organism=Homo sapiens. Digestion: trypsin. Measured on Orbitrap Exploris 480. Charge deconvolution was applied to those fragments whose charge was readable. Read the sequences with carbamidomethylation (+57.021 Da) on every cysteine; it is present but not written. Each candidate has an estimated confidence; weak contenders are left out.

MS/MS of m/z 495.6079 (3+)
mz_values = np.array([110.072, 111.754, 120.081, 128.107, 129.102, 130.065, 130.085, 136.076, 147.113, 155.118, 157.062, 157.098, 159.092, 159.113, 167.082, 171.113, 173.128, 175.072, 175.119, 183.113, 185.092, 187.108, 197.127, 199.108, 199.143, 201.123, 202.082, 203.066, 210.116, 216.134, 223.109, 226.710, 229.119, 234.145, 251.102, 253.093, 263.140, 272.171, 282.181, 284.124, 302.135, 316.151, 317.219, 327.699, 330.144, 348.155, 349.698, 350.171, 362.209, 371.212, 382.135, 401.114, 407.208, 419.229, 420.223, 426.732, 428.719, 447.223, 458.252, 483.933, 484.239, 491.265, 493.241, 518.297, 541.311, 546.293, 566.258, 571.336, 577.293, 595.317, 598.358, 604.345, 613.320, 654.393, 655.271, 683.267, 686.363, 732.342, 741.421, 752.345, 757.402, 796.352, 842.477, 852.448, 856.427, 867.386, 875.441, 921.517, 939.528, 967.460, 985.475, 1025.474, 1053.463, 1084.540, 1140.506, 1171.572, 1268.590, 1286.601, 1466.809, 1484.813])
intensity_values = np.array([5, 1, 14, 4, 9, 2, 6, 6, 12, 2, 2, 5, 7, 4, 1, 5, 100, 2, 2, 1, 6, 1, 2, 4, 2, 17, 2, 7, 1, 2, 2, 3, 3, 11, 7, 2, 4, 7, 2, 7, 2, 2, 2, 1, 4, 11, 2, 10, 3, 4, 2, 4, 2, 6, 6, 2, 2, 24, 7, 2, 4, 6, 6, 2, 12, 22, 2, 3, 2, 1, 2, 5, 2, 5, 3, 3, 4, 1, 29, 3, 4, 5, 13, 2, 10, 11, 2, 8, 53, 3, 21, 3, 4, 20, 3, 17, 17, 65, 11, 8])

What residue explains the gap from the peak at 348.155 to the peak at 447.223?
The spacing comes out at 99.068. That corresponds to valine (V), residue mass 99.068.

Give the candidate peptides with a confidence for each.
PSYVVPTSLSHGIK [secure, 99%]

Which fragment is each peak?
147.113 → y1+
317.219 → y3+
159.113 → y3++
541.311 → y5+
654.393 → y6+
327.699 → y6++
741.421 → y7+
371.212 → y7++
842.477 → y8+
939.528 → y9+
185.092 → b2+
348.155 → b3+
447.223 → b4+
546.293 → b5+
613.320 → b12++
129.102 → y1-H2O+
130.085 → y1-NH3+
362.209 → y7-H2O++
921.517 → y9-H2O+
167.082 → b2-H2O+
330.144 → b3-H2O+
157.098 → a2+
419.229 → a4+
518.297 → a5+
1484.813 → precursor+
350.171 → int SYV
110.072 → Imm-H
136.076 → Imm-Y

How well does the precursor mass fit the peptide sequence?
Theoretical m/z 495.6084; mass error -1.1 ppm.

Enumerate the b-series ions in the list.
b2, b3, b4, b5 and b12.